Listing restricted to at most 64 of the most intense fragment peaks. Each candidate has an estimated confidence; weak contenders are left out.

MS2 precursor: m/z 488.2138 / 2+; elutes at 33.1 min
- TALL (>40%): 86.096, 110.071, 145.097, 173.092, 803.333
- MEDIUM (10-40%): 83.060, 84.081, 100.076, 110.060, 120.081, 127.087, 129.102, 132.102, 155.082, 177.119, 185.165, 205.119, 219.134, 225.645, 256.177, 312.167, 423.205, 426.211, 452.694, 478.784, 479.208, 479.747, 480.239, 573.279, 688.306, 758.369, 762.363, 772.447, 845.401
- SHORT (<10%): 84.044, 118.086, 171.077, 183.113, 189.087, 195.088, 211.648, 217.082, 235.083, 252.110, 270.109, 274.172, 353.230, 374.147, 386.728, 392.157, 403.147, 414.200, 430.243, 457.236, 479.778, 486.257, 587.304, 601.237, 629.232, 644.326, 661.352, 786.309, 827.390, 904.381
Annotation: y1 +V (118.086) | y3 +HG (312.167) | y4 +N (426.211) | y5 +F (573.279) | y6 +D (688.306) | y7 +D (803.333) | y8 +T (904.381) | y8^2+ (452.694) | b2 +AT (173.092) | b4 +DD (403.147) | y1-H2O (100.076) | y7-NH3 (786.309) | b2-H2O (155.082) | b3-H2O (270.109) | b7-H2O^2+ (392.157) | a2 (145.097) | prec-H2O^2+ (479.208) | int TD-CO (189.087) | int HG (195.088) | int TD (217.082) | int NH (252.110) | immonium H (110.071) | immonium F (120.081)
Peptide: ATDDFNHGV
Confidence in the match: firm
Other contenders: -
Chemical formula: C41H58N12O16
Matched intensity: 47%
Cleavages seen: 7 of 8
Protein: Neuralized-like protein 4 (NEURL4, Q96JN8)
Protein positions: 545-553
Measured neutral mass: 974.413 Da
Probably co-isolated: KLDETGNSL [z=2] - y1 (132.102) | y2 (219.134) | b4 (486.257) | b5 (587.304) | b6 (644.326) | b7 (758.369) | b8 (845.401)

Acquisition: Organism of origin: Homo sapiens. Sample conditions: run type: fraction series; strain: SK-N-MC expressing HLA-A*02:01; material: cells; health: Ewing sarcoma; treatment: interferon gamma; dose: 100 IU/mL; time: 24 h; extract: HLA class I peptides (bb7.2 immunoprecipitation); fraction: 2. Undigested sample; no protease applied. Run on Orbitrap Fusion, fragmented with HCD.